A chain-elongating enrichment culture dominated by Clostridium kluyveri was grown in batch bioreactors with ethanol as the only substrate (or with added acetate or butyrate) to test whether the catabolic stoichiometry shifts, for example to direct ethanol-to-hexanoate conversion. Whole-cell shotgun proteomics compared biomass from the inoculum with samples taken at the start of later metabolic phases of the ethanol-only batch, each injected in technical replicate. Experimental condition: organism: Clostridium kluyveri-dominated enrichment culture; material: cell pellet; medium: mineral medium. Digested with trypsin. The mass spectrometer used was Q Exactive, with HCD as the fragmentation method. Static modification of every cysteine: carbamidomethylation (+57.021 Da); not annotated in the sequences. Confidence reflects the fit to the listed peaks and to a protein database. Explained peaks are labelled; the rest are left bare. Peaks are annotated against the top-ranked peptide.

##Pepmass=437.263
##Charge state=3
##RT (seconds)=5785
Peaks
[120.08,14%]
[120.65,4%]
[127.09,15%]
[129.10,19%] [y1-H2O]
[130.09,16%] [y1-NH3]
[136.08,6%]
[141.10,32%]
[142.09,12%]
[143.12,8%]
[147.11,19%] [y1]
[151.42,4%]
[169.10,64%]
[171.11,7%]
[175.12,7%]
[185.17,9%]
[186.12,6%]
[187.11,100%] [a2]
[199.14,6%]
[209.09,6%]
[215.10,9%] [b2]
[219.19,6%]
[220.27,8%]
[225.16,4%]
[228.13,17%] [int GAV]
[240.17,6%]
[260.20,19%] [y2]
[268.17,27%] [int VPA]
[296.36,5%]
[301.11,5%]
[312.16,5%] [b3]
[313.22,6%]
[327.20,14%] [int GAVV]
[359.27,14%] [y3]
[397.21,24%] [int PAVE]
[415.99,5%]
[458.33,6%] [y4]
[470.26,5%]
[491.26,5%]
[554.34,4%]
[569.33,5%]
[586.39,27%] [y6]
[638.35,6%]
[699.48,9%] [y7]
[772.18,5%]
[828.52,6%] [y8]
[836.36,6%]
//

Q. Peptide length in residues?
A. 13 amino acid residues.

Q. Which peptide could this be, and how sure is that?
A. DVPAVELGAVVIK
Probability: 99%

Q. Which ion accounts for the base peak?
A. The annotation at m/z 187.11 is a2, which stands for the first 2 residues (DV), charge 1+, minus CO.